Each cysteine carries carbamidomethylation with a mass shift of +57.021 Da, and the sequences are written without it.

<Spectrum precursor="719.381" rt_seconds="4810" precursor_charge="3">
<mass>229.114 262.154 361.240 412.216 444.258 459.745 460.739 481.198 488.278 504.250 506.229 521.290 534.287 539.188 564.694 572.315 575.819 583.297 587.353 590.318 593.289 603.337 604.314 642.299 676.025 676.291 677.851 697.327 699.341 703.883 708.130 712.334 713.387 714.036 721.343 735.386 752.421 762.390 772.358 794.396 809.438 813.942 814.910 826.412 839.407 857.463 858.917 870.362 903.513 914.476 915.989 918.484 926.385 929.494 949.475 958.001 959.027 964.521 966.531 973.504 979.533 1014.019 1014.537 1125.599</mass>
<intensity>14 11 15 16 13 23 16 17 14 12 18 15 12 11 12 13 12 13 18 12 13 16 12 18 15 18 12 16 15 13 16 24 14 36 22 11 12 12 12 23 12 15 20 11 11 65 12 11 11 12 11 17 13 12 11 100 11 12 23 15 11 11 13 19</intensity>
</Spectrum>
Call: LQSNPLQHLFEVYVQVNK
Probability: 0.90
Modifications: none; Molecular formula: C99H154N26O28; Monoisotopic mass: 2155.1426 Da; Intensity explained: 30%; Bond coverage: 8 of 17; Protein: Probable arginine--tRNA ligase, mitochondrial (RARS2, Q5T160)
Ion assignments: 459.745 [b8(2+)], 488.278 [y4], 587.353 [y5], 703.883 [b12(2+)], 713.387 [prec-18(3+)], 826.412 [b14-17(2+)], 857.463 [y14(2+)], 914.476 [y15(2+)], 918.484 [b8], 958.001 [y16(2+)], 1014.537 [b9-17], 1125.599 [y9]

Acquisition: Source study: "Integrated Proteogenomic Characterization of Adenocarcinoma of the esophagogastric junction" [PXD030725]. Species of origin: Homo sapiens. Sample conditions: material: esophagogastric junction tissue. Proteolysis: trypsin. MS used: autoflex.